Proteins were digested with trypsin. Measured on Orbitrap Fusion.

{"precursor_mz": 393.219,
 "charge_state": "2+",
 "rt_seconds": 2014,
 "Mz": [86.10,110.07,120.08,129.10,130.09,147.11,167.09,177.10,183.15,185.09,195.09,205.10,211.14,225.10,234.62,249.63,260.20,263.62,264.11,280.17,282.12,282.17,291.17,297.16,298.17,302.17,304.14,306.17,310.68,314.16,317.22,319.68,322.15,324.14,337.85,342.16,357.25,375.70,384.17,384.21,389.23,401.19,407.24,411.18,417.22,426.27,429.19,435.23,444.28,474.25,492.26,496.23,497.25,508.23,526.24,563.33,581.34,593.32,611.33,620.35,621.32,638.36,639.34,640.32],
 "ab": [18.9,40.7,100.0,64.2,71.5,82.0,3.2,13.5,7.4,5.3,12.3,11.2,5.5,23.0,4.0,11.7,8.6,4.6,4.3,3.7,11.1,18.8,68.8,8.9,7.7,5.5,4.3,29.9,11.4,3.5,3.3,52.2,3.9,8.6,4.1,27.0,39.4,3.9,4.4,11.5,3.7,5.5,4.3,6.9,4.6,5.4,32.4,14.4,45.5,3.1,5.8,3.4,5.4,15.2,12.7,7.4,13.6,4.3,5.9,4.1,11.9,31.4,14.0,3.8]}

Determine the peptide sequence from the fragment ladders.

The uncharged mass of the precursor at m/z 393.219 (2+) is 784.423 Da.

The y-ion series, read from the C-terminus, with a start of 19.018 (water plus a proton):
y1 147.11: +128.09 = K
y2 260.20: +113.09 = L/I
y3 357.25: +97.05 = P
y4 444.28: +87.03 = S
y5 581.34: +137.06 = H
y6 638.36: +57.02 = G
From the final y ion to the full peptide (MH+): 147.07 = F

b ions in order from the N-terminus, measured from a proton (1.007):
b2 205.10: +204.09 = a mass that would fit F + G
b3 342.16: +137.06 = H
b4 429.19: +87.03 = S
b5 526.24: +97.05 = P
Step from the last b ion to MH+ less water: 241.18 = a mass that would fit K + L/I

Sequence matched: FGHSPIK (theoretical mass 784.423 Da). These steps cannot tell L from I.

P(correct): 99%
Ion assignments: [(86.10, "Imm-L/I"), (110.07, "Imm-H"), (120.08, "Imm-F"), (129.10, "y1-H2O"), (130.09, "y1-NH3"), (147.11, "y1"), (167.09, "internal GH-CO"), (177.10, "a2"), (183.15, "internal PI-CO"), (185.09, "internal SP"), (195.09, "internal GH"), (205.10, "b2"), (211.14, "internal PI"), (225.10, "internal HS"), (260.20, "y2"), (263.62, "b5++"), (264.11, "internal GHS-H2O"), (280.17, "internal SPI-H2O"), (282.12, "internal GHS"), (282.17, "y5-H2O++"), (291.17, "y5++"), (298.17, "internal SPI"), (304.14, "internal HSP-H2O"), (310.68, "y6-H2O++"), (314.16, "a3"), (319.68, "y6++"), (322.15, "internal HSP"), (324.14, "b3-H2O"), (342.16, "b3"), (357.25, "y3"), (384.21, "parent-H2O++"), (401.19, "a4"), (411.18, "b4-H2O"), (426.27, "y4-H2O"), (429.19, "b4"), (435.23, "internal HSPI"), (444.28, "y4"), (508.23, "b5-H2O"), (526.24, "b5"), (563.33, "y5-H2O"), (581.34, "y5"), (620.35, "y6-H2O"), (621.32, "b6-H2O"), (638.36, "y6")]